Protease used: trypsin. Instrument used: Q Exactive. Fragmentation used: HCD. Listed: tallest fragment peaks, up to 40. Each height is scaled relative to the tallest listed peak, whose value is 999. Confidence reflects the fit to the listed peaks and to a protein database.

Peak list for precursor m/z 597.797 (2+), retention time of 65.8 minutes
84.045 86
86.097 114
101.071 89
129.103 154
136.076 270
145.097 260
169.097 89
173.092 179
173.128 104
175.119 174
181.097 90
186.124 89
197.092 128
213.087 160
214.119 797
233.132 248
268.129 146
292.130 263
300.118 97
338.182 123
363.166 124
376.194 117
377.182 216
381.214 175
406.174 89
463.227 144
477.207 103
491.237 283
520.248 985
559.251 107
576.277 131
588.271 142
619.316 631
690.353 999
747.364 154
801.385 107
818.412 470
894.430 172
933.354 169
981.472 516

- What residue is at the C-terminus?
  It is arginine (R).

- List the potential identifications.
  #1 VNYQAVGSGSGR (very strong, 99%)

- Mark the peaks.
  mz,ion
84.045,imm Q-NH3
101.071,imm Q
136.076,imm Y
175.119,y1
186.124,a2
197.092,b2-NH3
214.119,b2
292.130,internal YQ
363.166,internal YQA
376.194,y4
377.182,b3
406.174,internal NYQ
463.227,y5
477.207,internal NYQA
491.237,y10^2
520.248,y6
559.251,b5-NH3
576.277,b5
619.316,y7
690.353,y8
801.385,b8-H2O
818.412,y9
981.472,y10

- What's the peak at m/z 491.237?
  Assignment for m/z 491.237: y10^2, i.e. the last 10 residues (YQAVGSGSGR), charge 2+.

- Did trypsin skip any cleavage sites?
  No, none.